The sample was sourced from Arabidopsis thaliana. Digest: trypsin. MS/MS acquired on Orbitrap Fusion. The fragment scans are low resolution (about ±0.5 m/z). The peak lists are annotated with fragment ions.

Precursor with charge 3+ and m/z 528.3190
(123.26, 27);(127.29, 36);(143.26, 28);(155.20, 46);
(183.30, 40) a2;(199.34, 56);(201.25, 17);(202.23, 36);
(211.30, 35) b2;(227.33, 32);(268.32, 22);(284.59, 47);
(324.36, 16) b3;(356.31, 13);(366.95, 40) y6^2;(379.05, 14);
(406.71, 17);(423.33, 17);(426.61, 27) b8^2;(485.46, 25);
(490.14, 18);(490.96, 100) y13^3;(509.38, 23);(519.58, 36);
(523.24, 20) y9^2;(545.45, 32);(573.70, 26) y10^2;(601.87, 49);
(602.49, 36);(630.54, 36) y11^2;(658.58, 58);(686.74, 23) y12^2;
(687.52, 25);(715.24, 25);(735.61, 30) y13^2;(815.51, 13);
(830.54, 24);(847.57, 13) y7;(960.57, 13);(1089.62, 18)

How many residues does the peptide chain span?
The peptide is 14 residues long.

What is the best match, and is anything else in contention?
LPLITVVDTKDQLK
ID confidence: 0.99
Competing matches: -

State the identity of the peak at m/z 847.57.
Peak at m/z 847.57, assigned y7: the last 7 residues (DTKDQLK), charge 1+.

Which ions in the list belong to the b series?
b2, b3 and b8.

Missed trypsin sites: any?
Missed cleavage count: 1; located after K10.